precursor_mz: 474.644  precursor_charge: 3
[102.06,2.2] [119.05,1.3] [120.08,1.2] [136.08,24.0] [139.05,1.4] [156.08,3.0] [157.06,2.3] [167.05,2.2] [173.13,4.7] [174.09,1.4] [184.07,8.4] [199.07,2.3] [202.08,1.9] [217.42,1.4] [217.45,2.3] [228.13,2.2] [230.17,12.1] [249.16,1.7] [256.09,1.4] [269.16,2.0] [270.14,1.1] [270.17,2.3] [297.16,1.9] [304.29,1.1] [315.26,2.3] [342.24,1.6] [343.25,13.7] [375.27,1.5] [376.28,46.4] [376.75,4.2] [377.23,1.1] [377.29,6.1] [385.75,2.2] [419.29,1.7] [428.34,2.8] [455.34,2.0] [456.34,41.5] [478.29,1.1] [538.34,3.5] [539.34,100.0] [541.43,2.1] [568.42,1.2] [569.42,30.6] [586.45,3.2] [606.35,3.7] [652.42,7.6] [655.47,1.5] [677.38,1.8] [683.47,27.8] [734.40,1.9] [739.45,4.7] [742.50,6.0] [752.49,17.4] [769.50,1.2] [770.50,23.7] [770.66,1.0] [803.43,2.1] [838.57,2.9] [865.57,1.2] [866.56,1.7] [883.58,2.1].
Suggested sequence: [+229.1629]-LIINSLYK[+229.1629]
Chance of being right: 0.99
Lower-ranked matches: n/a
PTMs: a TMT 6/10/11-plex tag on the N-terminus and a TMT 6/10/11-plex tag on K8 | Elemental formula: C62[13C]8H118N12[15N]2O16 | Calculated monoisotopic mass: 1420.9059 Da | Bonds covered: 7 of 7 | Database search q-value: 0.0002 | Observed mass: 1420.910 Da
Peak annotations: 376.28 is y(1) +K[+229.1629] | 539.34 is y(2) +Y | 270.17 is y(2)^2 | 652.42 is y(3) +L | 739.45 is y(4) +S | 343.25 is b(1) +[+229.1629]-L | 456.34 is b(2) +I | 569.42 is b(3) +I | 683.47 is b(4) +N | 770.50 is b(5) +S | 883.58 is b(6) +L | 752.49 is b(5)-H2O | 865.57 is b(6)-H2O | 866.56 is b(6)-NH3 | 315.26 is a(1) | 428.34 is a(2) | 541.43 is a(3) | 655.47 is a(4) | 742.50 is a(5) | 174.09 is NS-CO internal | 184.07 is NS-H2O internal | 202.08 is NS internal | 228.13 is IN internal | 136.08 is imm. Y | 230.17 is cleaved tag

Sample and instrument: Species sampled: Rattus norvegicus. The study asks how gonadotropin-releasing hormone (GnRH) stimulation changes protein abundance and protein phosphorylation in the rat adenohypophysis, in relation to FSH synthesis and secretion. Male rats received a GnRH analog (gonadorelin) or served as negative controls, three pooled replicates per group. Samples were TMT-labelled, combined, fractionated by high-pH HPLC and analysed for the proteome and an IMAC-enriched phosphoproteome. Recorded for this sample: material: adenohypophysis; multiplexed conditions: negative control and GnRH (gonadorelin) treated. The peptides come from proteins digested with trypsin. The spectra come from Q Exactive HF, and fragmentation was by HCD.